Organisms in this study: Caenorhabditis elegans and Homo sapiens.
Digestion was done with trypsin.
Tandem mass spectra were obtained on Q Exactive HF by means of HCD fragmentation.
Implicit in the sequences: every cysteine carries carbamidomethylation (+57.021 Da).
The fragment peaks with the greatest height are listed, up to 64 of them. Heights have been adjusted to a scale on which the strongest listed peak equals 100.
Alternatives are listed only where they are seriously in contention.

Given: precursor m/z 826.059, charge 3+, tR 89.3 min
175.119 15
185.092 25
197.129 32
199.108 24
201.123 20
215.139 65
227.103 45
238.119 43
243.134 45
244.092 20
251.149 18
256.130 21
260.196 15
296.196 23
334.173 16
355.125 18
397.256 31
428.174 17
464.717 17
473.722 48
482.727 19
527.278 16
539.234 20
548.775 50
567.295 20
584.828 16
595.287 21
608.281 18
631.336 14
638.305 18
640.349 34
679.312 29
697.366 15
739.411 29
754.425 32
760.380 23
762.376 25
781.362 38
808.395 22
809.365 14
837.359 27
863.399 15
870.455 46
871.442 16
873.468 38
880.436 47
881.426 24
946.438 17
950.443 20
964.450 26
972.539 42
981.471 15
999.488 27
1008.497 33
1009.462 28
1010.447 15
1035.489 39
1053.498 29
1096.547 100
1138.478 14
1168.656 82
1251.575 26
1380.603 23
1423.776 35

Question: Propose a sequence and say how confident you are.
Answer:
1. IEGASHWVQQDEPEMVNEHIK | 99%

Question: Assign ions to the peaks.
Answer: 215.139 (a2); 243.134 (b2); 260.196 (y2); 397.256 (y3); 548.775 (y9^2); 595.287 (b6); 640.349 (y5); 739.411 (y6); 781.362 (b7); 870.455 (y7); 880.436 (b8); 981.471 (y8-H2O); 999.488 (y8); 1008.497 (b9); 1053.498 (y17^2); 1096.547 (y9); 1251.575 (b11); 1380.603 (b12)